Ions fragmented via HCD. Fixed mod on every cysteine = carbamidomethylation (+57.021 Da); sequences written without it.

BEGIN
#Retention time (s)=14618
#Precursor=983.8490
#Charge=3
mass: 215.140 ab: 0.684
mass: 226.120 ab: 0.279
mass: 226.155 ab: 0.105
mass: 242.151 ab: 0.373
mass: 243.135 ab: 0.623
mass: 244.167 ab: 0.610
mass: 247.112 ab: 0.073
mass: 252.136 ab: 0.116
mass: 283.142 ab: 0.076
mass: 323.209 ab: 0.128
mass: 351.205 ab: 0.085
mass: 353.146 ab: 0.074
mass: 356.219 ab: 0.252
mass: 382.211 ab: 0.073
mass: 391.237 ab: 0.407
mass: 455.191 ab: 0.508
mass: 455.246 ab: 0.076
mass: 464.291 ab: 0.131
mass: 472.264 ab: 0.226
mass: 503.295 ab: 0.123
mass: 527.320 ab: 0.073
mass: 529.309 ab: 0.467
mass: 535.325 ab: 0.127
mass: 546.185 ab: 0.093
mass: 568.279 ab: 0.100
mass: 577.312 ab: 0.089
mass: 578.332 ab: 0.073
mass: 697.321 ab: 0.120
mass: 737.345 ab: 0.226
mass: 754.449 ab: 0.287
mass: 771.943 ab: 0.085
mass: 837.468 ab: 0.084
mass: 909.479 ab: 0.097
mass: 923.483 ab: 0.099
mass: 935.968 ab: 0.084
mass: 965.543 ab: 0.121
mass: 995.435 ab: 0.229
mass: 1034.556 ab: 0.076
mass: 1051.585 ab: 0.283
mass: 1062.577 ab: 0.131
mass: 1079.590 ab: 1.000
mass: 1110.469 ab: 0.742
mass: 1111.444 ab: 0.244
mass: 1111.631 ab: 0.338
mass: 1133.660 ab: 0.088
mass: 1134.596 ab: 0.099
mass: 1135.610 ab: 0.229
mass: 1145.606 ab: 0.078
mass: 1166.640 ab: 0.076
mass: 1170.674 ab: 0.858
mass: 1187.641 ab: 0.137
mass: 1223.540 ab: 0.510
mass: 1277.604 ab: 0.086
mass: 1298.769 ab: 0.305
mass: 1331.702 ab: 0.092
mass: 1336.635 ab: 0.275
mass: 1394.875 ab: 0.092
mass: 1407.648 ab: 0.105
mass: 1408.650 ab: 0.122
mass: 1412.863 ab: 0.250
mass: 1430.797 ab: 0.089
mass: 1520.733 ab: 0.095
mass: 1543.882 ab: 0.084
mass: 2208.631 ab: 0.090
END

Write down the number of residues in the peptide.
25 residues long.

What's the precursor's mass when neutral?
2948.525 Da, where the mass equals 3 times (m/z − 1.00728).

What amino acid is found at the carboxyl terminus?
K, lysine.

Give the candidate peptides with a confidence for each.
IELIERPNNPPGVLALLDEECWFPK (prob. 99%)

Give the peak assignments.
244.167 [y2+], 391.237 [y3+], 577.312 [y4+], 737.345 [y5+], 995.435 [y7+], 1110.469 [y8+], 1223.540 [y9+], 1336.635 [y10+], 1407.648 [y11+], 1520.733 [y12+], 935.968 [y16++], 243.135 [b2+], 356.219 [b3+], 754.449 [b6+], 965.543 [b8+], 1079.590 [b9+], 771.943 [b14++], 226.155 [y2-H2O+], 1062.577 [b9-NH3+], 215.140 [a2+], 252.136 [int PPG], 351.205 [int PPGV], 464.291 [int PPGVL], 535.325 [int PPGVLA], 1408.650 [y11+ M+1]

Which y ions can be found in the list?
y2, y3, y4, y5, y7, y8, y9, y10, y11, y12 and y16.